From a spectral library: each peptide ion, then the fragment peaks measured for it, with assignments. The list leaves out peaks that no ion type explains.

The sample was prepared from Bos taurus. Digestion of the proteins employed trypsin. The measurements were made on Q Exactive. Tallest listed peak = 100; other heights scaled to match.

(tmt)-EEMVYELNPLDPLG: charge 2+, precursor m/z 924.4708
102.055	14	Imm-E
136.075	86	Imm-Y
189.123	15	y2
230.170	80	whole tag
286.176	100	y3
326.171	91	internal PLD
331.217	8	a1
359.213	17	b1
401.202	11	y4
440.210	11	internal NPLD
488.253	34	b2
611.341	11	y6
619.292	50	b3
690.368	17	a4
718.362	79	b4
881.428	42	b5
1010.467	80	b6
1123.560	33	b7
1237.606	47	b8
Conf.: 0.99

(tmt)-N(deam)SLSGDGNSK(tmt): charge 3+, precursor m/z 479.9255
145.061	22	internal SG
172.072	8	internal GN
173.056	15	internal GD
230.170	100	whole tag
260.089	12	internal SGD
280.666	7	y3-NH3++
345.197	17	b1
376.276	93	y1
404.233	14	a2
414.219	7	b2-H2O
432.230	80	b2
445.296	7	y2-H2O
463.308	77	y2
517.319	28	a3
527.306	9	b3-H2O
545.314	61	b3
560.326	16	y3-NH3
577.351	16	y3
614.337	8	b4-H2O
617.346	24	y4-NH3
632.344	23	b4
634.370	10	y4
689.366	19	b5
861.424	15	b7
Conf.: 0.99

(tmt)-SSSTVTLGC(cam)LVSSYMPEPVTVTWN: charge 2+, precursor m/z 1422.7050
136.076	16	Imm-Y
159.091	49	Imm-W
169.133	56	internal PV-CO
173.128	16	internal TV-CO
197.128	50	internal PV
201.123	22	internal TV
227.102	75	internal PE
230.170	29	whole tag
260.139	66	internal TW-CO
280.165	100	internal PVT-H2O
284.161	14	internal TVT-H2O
288.134	72	internal TW
298.176	60	internal PVT
302.113	41	y2-NH3
302.171	18	internal TVT
317.202	20	b1
319.140	35	y2
324.156	33	internal PEP
358.143	15	internal MPE
397.242	28	internal PVTV
404.234	16	b2
420.187	18	y3
423.224	41	internal PEPV
491.264	18	b3
498.289	31	internal PVTVT
524.269	17	internal PEPVT
592.313	49	b4
623.341	16	internal PEPVTV
663.384	20	a5
691.382	84	b5
774.419	23	b6-H2O
792.430	83	b6
816.426	22	y7
887.499	28	b7-H2O
905.512	67	b7
962.534	36	b8
1042.518	24	y9
1094.566	20	a9
1122.572	62	b9
1235.653	61	b10
1334.720	65	b11
1490.782	31	b13-H2O
1653.827	27	b14-H2O
1671.856	30	b14
1802.893	56	b15
Conf.: 0.99

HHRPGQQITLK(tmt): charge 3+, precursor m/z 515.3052
101.071	4	Imm-Q
110.071	100	Imm-H
138.066	1	b2++
230.170	19	whole tag
275.125	3	b2
294.168	2	internal HR
357.182	2	b6++
376.275	16	y1
421.213	6	b7++
469.619	1	y10+++
489.358	7	y2
509.632	2	precursor-NH3+++
590.407	8	y3
626.880	1	y9-NH3++
635.398	3	y9++
703.495	2	y4
703.925	11	y10++
713.355	1	b6
841.409	2	b7
Conf.: 0.99